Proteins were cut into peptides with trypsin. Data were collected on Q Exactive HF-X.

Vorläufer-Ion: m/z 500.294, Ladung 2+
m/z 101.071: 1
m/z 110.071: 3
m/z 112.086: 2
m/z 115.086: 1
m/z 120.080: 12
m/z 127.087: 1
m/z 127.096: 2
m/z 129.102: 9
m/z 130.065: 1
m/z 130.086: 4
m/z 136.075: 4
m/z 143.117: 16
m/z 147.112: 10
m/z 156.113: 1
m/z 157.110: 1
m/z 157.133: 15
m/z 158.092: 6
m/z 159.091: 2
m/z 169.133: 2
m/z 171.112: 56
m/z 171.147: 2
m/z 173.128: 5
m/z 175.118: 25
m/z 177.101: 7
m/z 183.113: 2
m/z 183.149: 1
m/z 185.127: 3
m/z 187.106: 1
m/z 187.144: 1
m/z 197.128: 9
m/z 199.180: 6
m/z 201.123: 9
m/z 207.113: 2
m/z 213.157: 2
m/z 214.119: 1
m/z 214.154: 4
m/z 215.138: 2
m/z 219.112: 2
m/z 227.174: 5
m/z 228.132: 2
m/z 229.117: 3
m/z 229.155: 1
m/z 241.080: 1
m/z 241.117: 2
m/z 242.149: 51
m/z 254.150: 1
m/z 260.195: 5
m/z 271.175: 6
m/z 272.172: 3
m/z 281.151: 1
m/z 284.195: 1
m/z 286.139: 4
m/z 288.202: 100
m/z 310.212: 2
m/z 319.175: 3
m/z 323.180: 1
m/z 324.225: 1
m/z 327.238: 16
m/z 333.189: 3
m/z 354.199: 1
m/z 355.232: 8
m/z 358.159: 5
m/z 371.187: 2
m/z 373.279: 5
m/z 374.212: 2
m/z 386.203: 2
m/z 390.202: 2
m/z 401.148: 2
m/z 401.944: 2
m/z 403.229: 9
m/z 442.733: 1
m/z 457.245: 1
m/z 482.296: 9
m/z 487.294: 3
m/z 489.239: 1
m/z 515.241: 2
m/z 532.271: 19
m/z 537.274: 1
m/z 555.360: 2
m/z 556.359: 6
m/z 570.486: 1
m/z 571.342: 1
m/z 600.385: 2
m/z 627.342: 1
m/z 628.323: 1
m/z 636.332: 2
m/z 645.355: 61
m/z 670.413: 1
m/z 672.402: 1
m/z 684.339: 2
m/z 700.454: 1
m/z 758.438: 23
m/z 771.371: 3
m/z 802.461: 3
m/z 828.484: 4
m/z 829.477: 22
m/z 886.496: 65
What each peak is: y1 (175.118), y2 (288.202), y3 (403.229), y4 (532.271), y5 (645.355), y5(2+) (323.180), y6 (758.438), y7 (829.477), y8 (886.496), b2 (171.112), b3 (242.149), b4 (355.232), y1-H2O (157.110), y1-NH3 (158.092), y2-NH3 (271.175), y3-NH3 (386.203), y4-NH3 (515.241), y5-H2O (627.342), y5-NH3 (628.323), a2 (143.117), a3 (214.154), a4 (327.238), internal AI-CO (157.133), internal AI (185.127), internal II-CO (199.180), internal DI-CO (201.123), internal II (227.174), internal DI (229.117), internal IED (358.159), imm(R-NH3) (112.086)
Hits:
- IGAIIEDIR (99%)
Theoretical neutral mass: 998.5760 Da | Matched intensity: 74% | Bonds covered: 8 of 8 | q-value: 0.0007 | Order not shown by the fragments: none